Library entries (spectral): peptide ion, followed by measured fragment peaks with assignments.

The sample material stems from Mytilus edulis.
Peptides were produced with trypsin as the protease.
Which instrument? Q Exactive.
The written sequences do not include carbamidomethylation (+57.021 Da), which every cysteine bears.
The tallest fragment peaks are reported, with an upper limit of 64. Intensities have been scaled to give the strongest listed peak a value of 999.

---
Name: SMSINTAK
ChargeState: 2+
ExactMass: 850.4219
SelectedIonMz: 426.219
masses: [60.04, 61.01, 70.07, 72.08, 74.06, 84.04, 84.08, 86.10, 87.06, 88.04, 101.07, 102.05, 104.05, 110.07, 113.07, 115.09, 120.08, 129.10, 130.09, 136.08, 141.07, 143.08, 147.11, 155.12, 157.10, 158.09, 159.08, 171.08, 173.13, 175.12, 181.06, 183.15, 186.09, 191.08, 198.09, 199.07, 201.12, 216.10, 218.15, 219.08, 234.14, 237.12, 255.15, 269.12, 272.17, 284.16, 315.17, 319.20, 354.02, 373.69, 398.20, 416.21, 433.24, 435.23, 469.24, 534.26, 537.32, 546.33, 548.32, 555.26, 558.30, 615.35, 633.35, 668.34]
heights: [100, 25, 384, 184, 60, 62, 244, 322, 180, 44, 70, 28, 106, 139, 24, 34, 43, 259, 94, 61, 30, 999, 141, 25, 35, 24, 31, 52, 114, 92, 45, 31, 24, 470, 40, 102, 63, 83, 72, 91, 27, 30, 35, 25, 47, 31, 54, 59, 33, 37, 43, 83, 116, 42, 37, 40, 24, 53, 71, 29, 41, 32, 342, 24]
label: ["a1", null, null, null, "Imm-T", null, "Imm-K-NH3", "Imm-L/I", "Imm-N", null, null, null, "Imm-M", null, null, null, null, "y1-H2O", "y1-NH3", null, null, null, "y1", null, null, null, null, null, null, null, null, null, null, "a2", null, null, "y2-NH3", null, "y2", "b2", null, null, null, null, null, null, "int(SIN)", "y3", null, "y7-H2O^2+", null, "y4-NH3", "y4", null, null, null, null, "y5", null, null, null, "y6-H2O", "y6", null]
P(correct): 99%